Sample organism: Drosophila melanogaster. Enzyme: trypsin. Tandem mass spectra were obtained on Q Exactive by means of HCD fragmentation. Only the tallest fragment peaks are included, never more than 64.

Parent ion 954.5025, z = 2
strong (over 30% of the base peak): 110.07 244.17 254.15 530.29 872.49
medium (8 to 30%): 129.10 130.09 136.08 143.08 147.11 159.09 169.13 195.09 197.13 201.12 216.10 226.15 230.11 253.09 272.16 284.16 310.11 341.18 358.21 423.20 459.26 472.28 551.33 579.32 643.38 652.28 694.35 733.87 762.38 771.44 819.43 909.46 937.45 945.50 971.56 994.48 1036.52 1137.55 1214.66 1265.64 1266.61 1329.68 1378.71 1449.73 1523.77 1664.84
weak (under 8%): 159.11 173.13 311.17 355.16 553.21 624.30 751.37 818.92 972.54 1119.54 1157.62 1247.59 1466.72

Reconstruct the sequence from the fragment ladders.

The uncharged mass of the precursor at m/z 954.5025 (2+) is 1906.990 Da.

y ions in order from the C-terminus, measured from water plus a proton (19.018):
y1 147.11: +128.09 = K
y2 244.17: +97.06 = P
y3 358.21: +114.04 = N
y4 459.26: +101.05 = T
y5 530.29: +71.03 = A
y6 643.38: +113.09 = L/I
y7 771.44: +128.06 = Q
y8 872.49: +101.05 = T
y9 971.56: +99.07 = V
y11 1214.66: +243.10 = perhaps D + Q, or E + N, or G + W (order unknown)
y12 1329.68: +115.02 = a mass that would fit D
y13 1466.72: +137.04 = H
From: last y ion; to: whole peptide (MH+); difference: 441.28 = a gap of unknown composition

b ions in order from the N-terminus, measured from a proton (1.007):
b(n) 272.16: +271.15 = a gap of unknown composition
b(n) 579.32: +307.16 = a gap of unknown composition
b(n) 694.35: +115.03 = a mass that would fit D
b(n) 751.37: +57.02 = G
b(n) 937.45: +186.08 = W
b(n) 1036.52: +99.07 = V
b(n) 1137.55: +101.03 = T
b(n) 1449.73: +312.18 = a gap of unknown composition
b(n) 1664.84: +215.11 = perhaps K + S, or N + T, or Q + S (order unknown)
Step from the final b ion to the whole peptide (MH+ - H2O): 225.15 = perhaps K + P (order unknown)

b 272.16 plus y 1466.72 differs from the neutral mass plus two protons by 170.12 = perhaps A + V, or G + L/I (order unknown)

Reading, N- to C-terminus: {271.15}{170.12}H{115.03}GWVTQLATNPK (unresolved stretches are given as masses). Any L could be I.

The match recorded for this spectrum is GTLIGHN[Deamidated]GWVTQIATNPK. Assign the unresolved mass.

GTL accounts for the 271.15 gap (calc. 271.153).
IG accounts for the 170.12 gap (calc. 170.106).
N[Deamidated] accounts for the 115.03 gap (calc. 115.027).
Whole peptide: calculated 1906.990 Da, measured 1906.990.

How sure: secure, 99%
Annotation:
imm(H) 110.07
y1-H2O 129.10
y1-NH3 130.09
y1 147.11
imm(W) 159.09
VT-CO internal 173.13
GH internal 195.09
VT internal 201.12
TN internal 216.10
y2-H2O 226.15
TQ internal 230.11
y2 244.17
HN[Deamidated] internal 253.09
b3-H2O 254.15
b3 272.16
GHN[Deamidated] internal 310.11
y3-NH3 341.18
y3 358.21
IGHN[Deamidated] internal 423.20
y4 459.26
y5 530.29
a6 551.33
b6 579.32
y6 643.38
b7 694.35
y13 2+ 733.87
b8 751.37
y14 2+ 762.38
y7 771.44
y15 2+ 818.92
y15 2+ iso1 819.43
y8 872.49
a9 909.46
b9 937.45
p-H2O 2+ 945.50
y9 971.56
b10 1036.52
b11 1137.55
y10 1157.62
y11 1214.66
b12 1265.64
y12 1329.68
b13 1378.71
b14 1449.73
y13 1466.72
y14 1523.77
b16 1664.84